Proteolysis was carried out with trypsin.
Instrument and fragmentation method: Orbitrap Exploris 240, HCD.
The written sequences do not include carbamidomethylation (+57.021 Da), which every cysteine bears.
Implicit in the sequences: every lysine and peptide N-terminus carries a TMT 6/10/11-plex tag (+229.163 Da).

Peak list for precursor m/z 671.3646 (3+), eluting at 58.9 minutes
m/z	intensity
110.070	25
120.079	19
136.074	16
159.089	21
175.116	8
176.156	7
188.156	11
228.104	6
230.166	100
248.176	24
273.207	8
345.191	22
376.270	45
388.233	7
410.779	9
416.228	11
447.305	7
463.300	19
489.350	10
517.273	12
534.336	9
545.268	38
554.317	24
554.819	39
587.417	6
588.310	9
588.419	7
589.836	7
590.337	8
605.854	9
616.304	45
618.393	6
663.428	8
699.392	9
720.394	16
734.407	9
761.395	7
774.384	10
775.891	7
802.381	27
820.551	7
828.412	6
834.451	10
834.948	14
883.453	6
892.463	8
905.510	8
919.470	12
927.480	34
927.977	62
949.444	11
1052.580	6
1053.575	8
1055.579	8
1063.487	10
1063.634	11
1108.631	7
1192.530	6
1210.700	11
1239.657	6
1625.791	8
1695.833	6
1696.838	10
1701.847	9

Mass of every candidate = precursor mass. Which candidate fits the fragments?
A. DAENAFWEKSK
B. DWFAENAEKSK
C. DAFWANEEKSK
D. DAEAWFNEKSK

D (DAEAWFNEKSK). b and y ions matched to peaks: 11 for A, 8 for B, 9 for C and 17 for D.

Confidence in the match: secure, 99%
Interpreted peaks:
mz,ion
230.166,cleaved tag
616.304,b4
376.270,y1
545.268,b3
802.381,b5
345.191,b1
159.089,W immonium
120.079,F immonium
463.300,y2
834.948,y10++ M+1
517.273,a3
1210.700,y6
1063.634,y5
949.444,b6
416.228,b2
774.384,a5
834.451,y10++
1063.487,b7
588.310,a4
734.407,y8++
410.779,y3++
605.854,y6++
388.233,a2
820.551,y3
1192.530,b8